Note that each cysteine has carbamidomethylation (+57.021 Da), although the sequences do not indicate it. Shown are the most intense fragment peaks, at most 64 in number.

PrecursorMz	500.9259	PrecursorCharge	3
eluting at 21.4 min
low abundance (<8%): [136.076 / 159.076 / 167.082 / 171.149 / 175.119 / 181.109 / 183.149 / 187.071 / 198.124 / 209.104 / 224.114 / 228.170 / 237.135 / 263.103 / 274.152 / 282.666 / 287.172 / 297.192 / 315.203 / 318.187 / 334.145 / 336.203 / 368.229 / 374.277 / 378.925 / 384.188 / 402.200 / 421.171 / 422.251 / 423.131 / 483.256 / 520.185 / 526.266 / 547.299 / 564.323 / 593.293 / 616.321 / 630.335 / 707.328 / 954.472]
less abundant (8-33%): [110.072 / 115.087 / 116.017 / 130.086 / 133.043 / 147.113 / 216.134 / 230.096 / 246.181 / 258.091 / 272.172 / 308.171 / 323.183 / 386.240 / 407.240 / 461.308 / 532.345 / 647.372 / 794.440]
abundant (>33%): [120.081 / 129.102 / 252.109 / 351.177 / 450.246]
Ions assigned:
- y1, 147.113
- y2, 246.181
- y3, 374.277
- y4, 461.308
- y5, 532.345
- y6, 647.372
- y7, 794.440
- y8, 954.472
- y9 2+, 526.266
- b2, 252.109
- b3, 351.177
- b4, 450.246
- b5, 547.299
- b5 2+, 274.152
- b6, 707.328
- y1-H2O, 129.102
- y1-NH3, 130.086
- y2-H2O, 228.170
- a2, 224.114
- a3, 323.183
- a4, 422.251
- int. AS, 159.076
- int. DA, 187.071
- int. SK-H2O, 198.124
- int. SK, 216.134
- int. PC-CO, 230.096
- int. HV, 237.135
- int. PC, 258.091
- int. FD, 263.103
- int. ASK, 287.172
- int. SKV-H2O, 297.192
- int. SKV, 315.203
- int. HVV, 336.203
- int. ASKV, 386.240
- int. DASK, 402.200
- int. FDAS, 421.171
- int. CFD, 423.131
- int. PCFD, 520.185
- immonium H, 110.072
- immonium F, 120.081
- immonium C(cam), 133.043
First choice: [Carbamyl]-AHVVPCFDASKVK, almost certain
Modifications: carbamylation on the N-terminus | Chemical formula: C66H105N19O19S | Calculated mass: 1499.7555 Da | Share of listed intensity explained: 83% | Bonds covered: 11 of 12 | From protein: Filamin-A (FLNA, P21333) | Residues: 1152-1164 | Species: Homo sapiens | Observed mass: 1499.756 Da

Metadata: Organism of origin: Homo sapiens. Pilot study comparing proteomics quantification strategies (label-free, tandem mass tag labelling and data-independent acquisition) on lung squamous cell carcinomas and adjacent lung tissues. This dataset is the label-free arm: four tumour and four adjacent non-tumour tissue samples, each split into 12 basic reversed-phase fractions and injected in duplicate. Sample conditions: material: lung tissue; clinical group: lung squamous cell carcinoma tumor; method: label-free LC-MS/MS, Q Exactive, basic reversed-phase fractionation; fraction: bRPLC fraction 07. Proteins were subjected to digestion with trypsin. Fragmentation = HCD.